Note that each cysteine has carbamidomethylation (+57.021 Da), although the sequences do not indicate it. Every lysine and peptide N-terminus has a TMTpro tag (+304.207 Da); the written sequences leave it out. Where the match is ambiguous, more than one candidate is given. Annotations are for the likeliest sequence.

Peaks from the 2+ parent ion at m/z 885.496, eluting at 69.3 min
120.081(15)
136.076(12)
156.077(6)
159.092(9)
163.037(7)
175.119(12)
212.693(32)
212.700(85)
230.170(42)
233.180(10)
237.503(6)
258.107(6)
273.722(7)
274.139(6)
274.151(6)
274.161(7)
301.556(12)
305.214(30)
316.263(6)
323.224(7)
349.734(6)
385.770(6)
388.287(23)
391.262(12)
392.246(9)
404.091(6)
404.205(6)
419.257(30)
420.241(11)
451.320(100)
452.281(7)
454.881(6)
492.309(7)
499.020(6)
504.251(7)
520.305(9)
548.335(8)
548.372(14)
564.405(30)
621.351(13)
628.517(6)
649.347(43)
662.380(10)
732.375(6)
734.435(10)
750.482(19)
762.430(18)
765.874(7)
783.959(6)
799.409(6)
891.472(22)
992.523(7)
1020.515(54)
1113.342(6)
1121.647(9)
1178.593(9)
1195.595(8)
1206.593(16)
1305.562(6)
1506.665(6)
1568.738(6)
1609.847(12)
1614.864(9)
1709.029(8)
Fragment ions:
| m/z | ion |
|---|---|
| 159.092 | W immonium |
| 305.214 | intact tag |
| 391.262 | a1 |
| 419.257 | b1 |
| 451.320 | y1 |
| 492.309 | a2 |
| 520.305 | b2 |
| 564.405 | y2 |
| 621.351 | a3 |
| 649.347 | b3 |
| 734.435 | a4 |
| 750.482 | y3 |
| 762.430 | b4 |
| 891.472 | b5 |
| 992.523 | a6 |
| 1020.515 | b6 |
| 1121.647 | y6 |
| 1178.593 | a7 |
| 1206.593 | b7 |
Candidate sequences:
1) NTELEEWLK [99%]
Mods: only the fixed ones
Elemental formula: C68[13C]14H130N14[15N]4O24
Share of listed intensity explained: 47%
Bonds covered: 8 of 8
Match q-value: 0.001
From protein: Nibrin (Nbn, Q9JIL9)
Location: 713-721
Precursor neutral mass: 1768.977 Da
Order not fixed by the main ion series: none

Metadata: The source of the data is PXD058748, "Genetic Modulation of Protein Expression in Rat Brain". This one is from Rattus norvegicus. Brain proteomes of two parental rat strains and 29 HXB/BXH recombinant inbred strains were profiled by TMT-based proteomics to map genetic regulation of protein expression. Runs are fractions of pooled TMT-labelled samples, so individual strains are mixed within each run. Sample conditions: material: whole brain. Proteins were cut into peptides with trypsin. Acquisition: HCD on Orbitrap Fusion.